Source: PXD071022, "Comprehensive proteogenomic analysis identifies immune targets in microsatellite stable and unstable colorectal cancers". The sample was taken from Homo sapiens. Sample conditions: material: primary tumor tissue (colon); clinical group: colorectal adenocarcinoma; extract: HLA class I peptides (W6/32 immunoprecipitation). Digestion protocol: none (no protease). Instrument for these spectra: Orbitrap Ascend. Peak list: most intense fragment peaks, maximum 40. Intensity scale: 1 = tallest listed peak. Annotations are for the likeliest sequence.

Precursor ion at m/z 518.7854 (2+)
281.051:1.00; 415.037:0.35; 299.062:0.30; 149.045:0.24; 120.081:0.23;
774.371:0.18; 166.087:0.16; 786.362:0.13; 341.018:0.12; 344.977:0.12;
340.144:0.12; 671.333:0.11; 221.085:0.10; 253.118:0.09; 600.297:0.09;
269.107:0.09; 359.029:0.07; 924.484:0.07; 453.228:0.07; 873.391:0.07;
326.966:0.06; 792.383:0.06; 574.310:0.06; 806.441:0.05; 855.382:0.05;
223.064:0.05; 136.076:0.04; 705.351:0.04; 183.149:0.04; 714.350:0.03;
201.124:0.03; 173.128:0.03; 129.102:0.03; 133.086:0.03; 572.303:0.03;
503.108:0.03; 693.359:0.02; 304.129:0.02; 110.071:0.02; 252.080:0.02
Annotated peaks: b5 574.310; b6 +M 705.351; b7 +S 792.383; b8 2+ +L 453.228; b7-H2O 774.371; imm(H) 110.071
Best match: HHSVLMSLL
Certainty: 90%
Calculated monoisotopic mass: 1035.5535 Da | Explained intensity: 9% | Bonds covered: 4 of 8 | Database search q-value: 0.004 | Protein match: Aspartyl aminopeptidase (DNPEP, Q9ULA0) | Protein's organism: Homo sapiens | Residues whose order the peaks leave open: H1-L5
Probably mixed in: MHALFADSF (2+), giving y1 166.087; y2 253.118; b2 269.107; b3 340.144; b5 600.297; b6 671.333; b7 786.362; b8 873.391